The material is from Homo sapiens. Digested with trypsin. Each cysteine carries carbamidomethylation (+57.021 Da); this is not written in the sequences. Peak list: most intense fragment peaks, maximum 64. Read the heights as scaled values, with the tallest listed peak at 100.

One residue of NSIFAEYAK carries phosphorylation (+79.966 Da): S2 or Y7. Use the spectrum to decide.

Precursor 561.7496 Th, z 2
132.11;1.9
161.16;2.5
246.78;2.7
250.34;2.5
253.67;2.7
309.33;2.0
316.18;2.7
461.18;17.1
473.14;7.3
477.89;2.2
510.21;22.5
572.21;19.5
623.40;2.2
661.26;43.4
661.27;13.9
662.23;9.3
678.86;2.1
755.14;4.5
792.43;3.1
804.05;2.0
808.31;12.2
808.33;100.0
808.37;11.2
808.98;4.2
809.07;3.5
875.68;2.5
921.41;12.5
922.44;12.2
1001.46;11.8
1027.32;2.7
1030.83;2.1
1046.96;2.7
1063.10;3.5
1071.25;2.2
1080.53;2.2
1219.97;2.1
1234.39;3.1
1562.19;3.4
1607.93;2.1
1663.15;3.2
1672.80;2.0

The fragment evidence, y3 at 461.18, y5 at 661.26 and y6 at 808.33, agrees with Y7 but not with S2. Modified at Y7: NSIFAEY[Phospho]AK.

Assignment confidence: 95%
Matched peaks:
y3	461.18
y4-H2O	572.21
y5	661.26
y6	808.33
y7	921.41